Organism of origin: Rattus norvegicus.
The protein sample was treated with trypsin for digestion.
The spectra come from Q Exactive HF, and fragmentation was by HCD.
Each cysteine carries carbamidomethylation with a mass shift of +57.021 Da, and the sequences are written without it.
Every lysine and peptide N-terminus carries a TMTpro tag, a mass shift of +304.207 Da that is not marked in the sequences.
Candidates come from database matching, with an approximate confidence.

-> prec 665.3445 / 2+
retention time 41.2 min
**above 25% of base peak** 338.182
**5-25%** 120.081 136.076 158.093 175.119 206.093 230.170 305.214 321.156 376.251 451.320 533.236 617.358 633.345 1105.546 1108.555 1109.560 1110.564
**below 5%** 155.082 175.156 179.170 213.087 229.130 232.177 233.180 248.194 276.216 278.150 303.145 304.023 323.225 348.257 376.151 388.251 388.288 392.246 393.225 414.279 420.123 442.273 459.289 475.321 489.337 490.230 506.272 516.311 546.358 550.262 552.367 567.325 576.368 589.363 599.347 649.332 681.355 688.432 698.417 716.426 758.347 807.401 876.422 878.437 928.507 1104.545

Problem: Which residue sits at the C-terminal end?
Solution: Residue: arginine (R).

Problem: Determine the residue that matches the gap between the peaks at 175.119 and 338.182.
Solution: The residue mass of tyrosine (Y) is 163.063, which matches the gap of 163.063.

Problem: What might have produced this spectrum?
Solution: M[+15.9949]AGTVPDYR 99%

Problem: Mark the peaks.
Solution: 136.076 [imm(Y)], 158.093 [y1-NH3], 175.119 [y1], 213.087 [int(PD)], 305.214 [intact tag], 321.156 [y2-NH3], 338.182 [y2], 376.151 [int(PDY)], 459.289 [b2-CH4SO], 516.311 [b3-CH4SO], 533.236 [y4-NH3], 550.262 [y4], 617.358 [b4-CH4SO], 633.345 [p-CH4SO²⁺], 649.332 [y5], 681.355 [b4], 716.426 [b5-CH4SO], 807.401 [y7], 878.437 [y8], 928.507 [b7-CH4SO]

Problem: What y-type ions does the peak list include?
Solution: y1, y2, y4, y5, y7 and y8.

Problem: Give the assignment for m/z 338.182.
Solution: Ion: y2. m/z: 338.182. Corresponds to the last 2 residues (YR), charge 1+.